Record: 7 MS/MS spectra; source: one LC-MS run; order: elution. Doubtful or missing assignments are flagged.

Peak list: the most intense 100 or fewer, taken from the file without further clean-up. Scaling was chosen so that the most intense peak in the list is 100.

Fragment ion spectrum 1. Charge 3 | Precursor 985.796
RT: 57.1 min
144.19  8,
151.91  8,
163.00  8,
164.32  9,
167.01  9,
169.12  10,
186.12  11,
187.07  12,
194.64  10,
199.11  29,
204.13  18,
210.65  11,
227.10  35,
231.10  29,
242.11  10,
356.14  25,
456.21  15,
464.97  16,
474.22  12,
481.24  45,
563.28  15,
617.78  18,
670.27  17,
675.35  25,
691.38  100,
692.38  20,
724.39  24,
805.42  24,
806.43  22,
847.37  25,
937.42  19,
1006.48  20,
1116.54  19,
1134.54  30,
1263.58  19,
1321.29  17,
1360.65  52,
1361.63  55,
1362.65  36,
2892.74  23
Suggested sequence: ETKDVYEGEVTELTPEEAENPLGGYGK with an M+1 precursor
Probability correct: 90%
Peaks accounted for:
y2	204.13
y5	481.24
y7	691.38
y8	805.42
y11	1134.54
y12	1263.58
y13	1360.65
b2	231.10
b4	474.22
y2-H2O	186.12
y11-H2O	1116.54
b4-H2O	456.21
b7-H2O	847.37
b11-NH3(2+)	617.78
internal EG	187.07
internal TP	199.11
internal PE	227.10
internal PEE	356.14
y7 isotope	692.38
y8 isotope	806.43

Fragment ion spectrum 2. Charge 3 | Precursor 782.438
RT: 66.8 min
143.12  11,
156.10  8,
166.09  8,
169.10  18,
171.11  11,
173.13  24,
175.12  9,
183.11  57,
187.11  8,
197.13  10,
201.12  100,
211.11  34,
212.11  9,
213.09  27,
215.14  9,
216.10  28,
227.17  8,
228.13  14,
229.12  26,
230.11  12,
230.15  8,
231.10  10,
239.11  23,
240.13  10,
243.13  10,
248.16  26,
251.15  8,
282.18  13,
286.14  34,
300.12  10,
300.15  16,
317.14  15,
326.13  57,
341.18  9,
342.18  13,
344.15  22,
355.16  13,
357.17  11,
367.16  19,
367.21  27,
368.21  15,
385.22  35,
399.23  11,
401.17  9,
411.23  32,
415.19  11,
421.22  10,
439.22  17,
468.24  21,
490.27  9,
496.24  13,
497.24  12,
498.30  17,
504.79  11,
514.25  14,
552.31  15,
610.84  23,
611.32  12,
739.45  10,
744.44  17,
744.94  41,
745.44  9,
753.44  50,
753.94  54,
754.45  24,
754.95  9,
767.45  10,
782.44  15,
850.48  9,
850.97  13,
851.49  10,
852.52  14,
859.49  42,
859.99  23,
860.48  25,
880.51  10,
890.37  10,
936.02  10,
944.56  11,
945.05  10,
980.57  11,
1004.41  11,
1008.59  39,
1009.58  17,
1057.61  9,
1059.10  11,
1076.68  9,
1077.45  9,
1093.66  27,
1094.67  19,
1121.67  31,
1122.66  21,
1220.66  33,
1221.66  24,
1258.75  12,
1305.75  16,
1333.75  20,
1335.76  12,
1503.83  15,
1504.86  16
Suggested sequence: EVDIGIPDPTGRLEILQIHTK with an M+1 precursor
Probability correct: 99%
Peaks accounted for:
y2	248.16
y3	385.22
y4	498.30
y6	739.45
y7	852.52
y13(2+)	753.44
y15(2+)	859.49
b2	229.12
b3	344.15
b5	514.25
y2-H2O	230.15
y3-H2O	367.21
y13-H2O(2+)	744.44
y13-NH3(2+)	744.94
y15-H2O(2+)	850.48
y17-NH3(2+)	936.02
b2-H2O	211.11
b3-H2O	326.13
b4-H2O	439.22
b5-H2O	496.24
b16-H2O(2+)	850.97
a2	201.12
internal DIG	286.14
internal DIGI	399.23
y3-H2O isotope	368.21
y13-NH3(2+) isotope	745.44
y13(2+) isotope	753.94
y15(2+) isotope	859.99
y15(2+) 2nd isotope	860.48

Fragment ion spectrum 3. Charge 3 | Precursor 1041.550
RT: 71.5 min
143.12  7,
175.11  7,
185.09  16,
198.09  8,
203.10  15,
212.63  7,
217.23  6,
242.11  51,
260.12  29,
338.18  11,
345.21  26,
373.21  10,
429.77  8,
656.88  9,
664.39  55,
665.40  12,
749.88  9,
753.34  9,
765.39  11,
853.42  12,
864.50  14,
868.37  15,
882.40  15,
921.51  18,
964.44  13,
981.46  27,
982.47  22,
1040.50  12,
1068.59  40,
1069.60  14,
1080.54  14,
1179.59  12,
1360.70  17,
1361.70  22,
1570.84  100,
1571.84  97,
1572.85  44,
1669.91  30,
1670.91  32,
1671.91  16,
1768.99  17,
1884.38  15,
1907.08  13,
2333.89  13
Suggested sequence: TTGIVLDSGDGVTHVVPIYEGFSLPHAIAR with an M+1 precursor
Probability correct: 90%
Peaks accounted for:
y6	664.39
y8	864.50
y10	1068.59
y12	1360.70
y14	1570.84
y15	1669.91
y16	1768.99
b2	203.10
b3	260.12
b4	373.21
b2-H2O	185.09
b3-H2O	242.11
a2	175.11
a4	345.21
internal VTH	338.18
y12 isotope	1361.70
y14 isotope	1571.84
y14 2nd isotope	1572.85
y15 isotope	1670.91
y15 2nd isotope	1671.91

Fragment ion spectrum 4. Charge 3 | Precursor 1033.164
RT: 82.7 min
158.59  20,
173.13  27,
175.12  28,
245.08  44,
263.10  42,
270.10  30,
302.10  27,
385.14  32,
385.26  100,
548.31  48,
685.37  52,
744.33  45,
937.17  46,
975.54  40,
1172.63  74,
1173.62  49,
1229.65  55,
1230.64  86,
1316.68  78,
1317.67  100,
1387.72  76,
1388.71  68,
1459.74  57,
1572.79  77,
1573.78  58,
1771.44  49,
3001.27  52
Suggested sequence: GTEDLDFFIGDEAINAASGPGYGLHYPIR with an M+2 precursor
Probability correct: 90%
Peaks accounted for:
y1	175.12
y3	385.26
y4	548.31
y5	685.37
y10	1172.63
y11	1229.65
y12	1316.68
y13	1387.72
y15	1572.79
b3-H2O	270.10
b4-H2O	385.14
internal ED	245.08
internal GDE	302.10
y13 isotope	1388.71

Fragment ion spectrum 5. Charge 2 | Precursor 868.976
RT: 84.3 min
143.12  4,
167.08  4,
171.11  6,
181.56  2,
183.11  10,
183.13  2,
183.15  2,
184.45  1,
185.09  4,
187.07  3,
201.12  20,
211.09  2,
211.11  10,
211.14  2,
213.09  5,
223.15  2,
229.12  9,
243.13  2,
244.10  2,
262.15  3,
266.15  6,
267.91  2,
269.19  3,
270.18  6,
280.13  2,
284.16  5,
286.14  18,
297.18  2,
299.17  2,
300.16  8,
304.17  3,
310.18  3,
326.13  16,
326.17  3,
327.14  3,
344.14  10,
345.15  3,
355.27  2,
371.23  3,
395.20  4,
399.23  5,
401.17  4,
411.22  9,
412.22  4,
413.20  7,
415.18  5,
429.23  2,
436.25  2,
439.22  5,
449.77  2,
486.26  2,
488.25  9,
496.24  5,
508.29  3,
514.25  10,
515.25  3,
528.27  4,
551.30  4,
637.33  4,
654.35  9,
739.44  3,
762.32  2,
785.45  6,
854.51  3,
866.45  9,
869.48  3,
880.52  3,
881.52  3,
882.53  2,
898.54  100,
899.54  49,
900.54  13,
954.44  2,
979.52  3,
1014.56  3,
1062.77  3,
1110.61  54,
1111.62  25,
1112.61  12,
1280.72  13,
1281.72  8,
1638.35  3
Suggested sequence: EVDIGIPDPTGRLEIL
Probability correct: 90%
Peaks accounted for:
y8	898.54
y8(2+)	449.77
y10	1110.61
y12	1280.72
b2	229.12
b3	344.14
b5	514.25
y8-H2O	880.52
b2-H2O	211.11
b3-H2O	326.13
b4-H2O	439.22
b5-H2O	496.24
a2	201.12
a5	486.26
internal IG-CO	143.12
internal IG	171.11
internal IP-CO	183.15
internal PD-CO	185.09
internal IP	211.14
internal PD	213.09
internal LE	243.13
internal DIG	286.14
internal IPD	326.17
internal DIGI	399.23
internal PTGRLE	654.35
b3-H2O isotope	327.14
b3 isotope	345.15
y8-H2O isotope	881.52
y8-H2O 2nd isotope	882.53
y8 isotope	899.54
y8 2nd isotope	900.54
y10 isotope	1111.62
y10 2nd isotope	1112.61
y12 isotope	1281.72

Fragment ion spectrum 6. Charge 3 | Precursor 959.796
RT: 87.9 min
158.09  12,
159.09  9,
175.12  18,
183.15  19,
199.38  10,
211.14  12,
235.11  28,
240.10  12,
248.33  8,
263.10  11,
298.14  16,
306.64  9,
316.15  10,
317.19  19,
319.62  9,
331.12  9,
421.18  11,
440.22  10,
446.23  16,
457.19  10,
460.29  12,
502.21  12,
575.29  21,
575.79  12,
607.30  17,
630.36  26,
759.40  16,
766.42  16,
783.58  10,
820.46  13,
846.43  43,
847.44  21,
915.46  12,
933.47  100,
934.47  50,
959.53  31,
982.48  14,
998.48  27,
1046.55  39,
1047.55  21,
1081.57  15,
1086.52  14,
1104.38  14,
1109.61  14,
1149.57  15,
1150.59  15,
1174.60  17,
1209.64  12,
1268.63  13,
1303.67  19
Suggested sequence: DFPLC(+57.02)VHLVSNEYEQLSSEALEAAR
Probability correct: 99%
Peaks accounted for:
y1	175.12
y3	317.19
y4	446.23
y6	630.36
y7	759.40
y8	846.43
y9	933.47
y10	1046.55
y11	1174.60
y12	1303.67
b2	263.10
b8	982.48
b9	1081.57
y1-NH3	158.09
y9-H2O	915.46
b10-H2O	1150.59
a2	235.11
internal PL-CO	183.15
internal PL	211.14
internal SNE	331.12
internal PLC(+57.02)VH	607.30
y8 isotope	847.44
y9 isotope	934.47
y10 isotope	1047.55

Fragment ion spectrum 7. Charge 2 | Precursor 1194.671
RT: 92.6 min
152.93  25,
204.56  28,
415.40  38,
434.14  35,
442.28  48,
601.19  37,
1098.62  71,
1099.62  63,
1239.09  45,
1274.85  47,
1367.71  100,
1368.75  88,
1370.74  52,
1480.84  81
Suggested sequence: PTGGAGAVALLIGPDAPIVFEPGLR
Probability correct: 60%
Alternative assignments: something unlisted 40%
Peaks accounted for:
y4	442.28
y10	1098.62
y13	1367.71
y14	1480.84
y10 isotope	1099.62

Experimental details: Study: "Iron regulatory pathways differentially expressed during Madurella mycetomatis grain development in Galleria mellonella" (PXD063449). Sampled organism(s): Madurella mycetomatis. Experimental condition: strain: MM55; material: mycelia; treatment: iron limitation; time: 7 days; medium: iron-deplete yeast nitrogen base with glucose and glutamine, pH 6.5; extract: SDS lysate, FASP tryptic digest. Proteolytic enzyme: trypsin. Acquisition details: instrument Q Exactive, fragmentation HCD.